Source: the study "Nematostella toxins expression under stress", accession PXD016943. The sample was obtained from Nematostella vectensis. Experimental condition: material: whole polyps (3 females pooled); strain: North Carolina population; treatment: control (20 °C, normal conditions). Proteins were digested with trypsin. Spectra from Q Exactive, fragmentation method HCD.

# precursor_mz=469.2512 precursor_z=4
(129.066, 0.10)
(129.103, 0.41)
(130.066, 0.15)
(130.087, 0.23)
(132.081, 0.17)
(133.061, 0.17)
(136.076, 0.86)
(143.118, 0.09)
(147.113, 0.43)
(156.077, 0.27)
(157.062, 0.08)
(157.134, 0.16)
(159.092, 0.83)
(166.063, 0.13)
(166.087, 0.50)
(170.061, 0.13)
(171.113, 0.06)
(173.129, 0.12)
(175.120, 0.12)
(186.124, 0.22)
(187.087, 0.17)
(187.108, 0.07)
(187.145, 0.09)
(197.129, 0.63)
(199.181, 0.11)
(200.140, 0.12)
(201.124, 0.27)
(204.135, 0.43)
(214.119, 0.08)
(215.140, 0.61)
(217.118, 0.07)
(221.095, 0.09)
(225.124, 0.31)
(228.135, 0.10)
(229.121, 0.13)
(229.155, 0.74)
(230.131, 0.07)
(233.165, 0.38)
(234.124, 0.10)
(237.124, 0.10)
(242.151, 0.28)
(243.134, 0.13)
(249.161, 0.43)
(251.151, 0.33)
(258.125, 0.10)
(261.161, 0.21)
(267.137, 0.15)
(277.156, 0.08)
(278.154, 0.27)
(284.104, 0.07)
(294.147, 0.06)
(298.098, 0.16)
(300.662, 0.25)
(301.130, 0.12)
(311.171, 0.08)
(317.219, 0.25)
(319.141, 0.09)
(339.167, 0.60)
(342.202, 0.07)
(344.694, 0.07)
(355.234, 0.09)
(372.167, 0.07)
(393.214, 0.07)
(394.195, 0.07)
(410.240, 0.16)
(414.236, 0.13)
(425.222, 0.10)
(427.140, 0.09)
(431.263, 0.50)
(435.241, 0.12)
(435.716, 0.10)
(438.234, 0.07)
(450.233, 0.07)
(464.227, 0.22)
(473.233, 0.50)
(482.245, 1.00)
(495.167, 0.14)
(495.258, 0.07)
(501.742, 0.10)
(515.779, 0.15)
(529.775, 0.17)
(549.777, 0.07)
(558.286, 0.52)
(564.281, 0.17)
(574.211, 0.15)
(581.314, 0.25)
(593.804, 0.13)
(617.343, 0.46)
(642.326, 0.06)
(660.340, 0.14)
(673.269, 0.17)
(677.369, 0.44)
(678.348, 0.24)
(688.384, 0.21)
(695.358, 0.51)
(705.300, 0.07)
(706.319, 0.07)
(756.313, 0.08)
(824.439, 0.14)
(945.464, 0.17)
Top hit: IHIGHDNTGLGAAWNLGK
Posterior probability: 99%
Next best: nothing close
PTMs: none; Elemental formula: C83H128N26O24; Calculated monoisotopic mass: 1872.9595 Da; Precursor mass error: +8.6 ppm; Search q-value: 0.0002; Residues whose order the peaks leave open: I1-H2, I3-N7, T8-G9
Identified fragments:
y1-18	129.103
y1-17	130.087
y1	147.113
Imm-W	159.092
y2-18	186.124
y2-17	187.108
y2	204.135
int(GLG)	228.135
int(LGA)	242.151
b2	251.151
y5-17(2+)	300.662
y3	317.219
y6(2+)	344.694
int(AWN)	372.167
b7(2+)	394.195
y4-17	414.236
y4	431.263
b8-18(2+)	435.716
b9-18(2+)	464.227
b9(2+)	473.233
b10(2+)	529.775
b11-17(2+)	549.777
b11(2+)	558.286
b12(2+)	593.804
y5	617.343
y6	688.384
b9	945.464